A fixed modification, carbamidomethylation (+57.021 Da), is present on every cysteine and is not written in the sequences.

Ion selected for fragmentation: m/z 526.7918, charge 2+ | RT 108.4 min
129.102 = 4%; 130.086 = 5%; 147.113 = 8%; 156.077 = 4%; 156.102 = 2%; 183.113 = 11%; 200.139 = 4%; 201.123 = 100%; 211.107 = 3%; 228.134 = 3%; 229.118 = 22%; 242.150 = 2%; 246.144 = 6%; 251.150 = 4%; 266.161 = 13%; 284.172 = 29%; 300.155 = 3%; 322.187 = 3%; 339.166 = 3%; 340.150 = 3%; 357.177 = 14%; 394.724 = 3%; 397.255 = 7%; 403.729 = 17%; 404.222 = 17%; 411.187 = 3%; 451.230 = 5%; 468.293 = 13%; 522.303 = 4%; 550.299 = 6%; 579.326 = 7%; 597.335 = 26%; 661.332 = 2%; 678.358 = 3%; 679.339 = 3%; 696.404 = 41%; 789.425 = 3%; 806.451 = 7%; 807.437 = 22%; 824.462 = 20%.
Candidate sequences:
1. DLQVEALHK (99%)
Modifications: none
Monoisotopic mass: 1051.5662 Da
Precursor error: +2.7 ppm
Backbone bonds with an ion: 7 of 8
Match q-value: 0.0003
Observed mass: 1051.569 Da
Stretches of unproven order: D1-L2
Fragment matches: 129.102 y1-H2O; 130.086 y1-NH3; 147.113 y1; 200.139 int QV-CO; 201.123 a2; 211.107 b2-H2O; 228.134 int QV; 229.118 b2; 242.150 int LQ; 251.150 int LH; 266.161 y2-H2O; 284.172 y2; 300.155 int VEA; 322.187 int ALH; 339.166 b3-H2O; 340.150 b3-NH3; 357.177 b3; 397.255 y3; 403.729 y7-H2O++; 404.222 y7-NH3++; 451.230 int EALH; 468.293 y4; 579.326 y5-H2O; 597.335 y5; 696.404 y6; 806.451 y7-H2O; 807.437 y7-NH3; 824.462 y7

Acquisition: Proteins were subjected to digestion with trypsin. MS/MS on Orbitrap Exploris 480, fragmentation by HCD.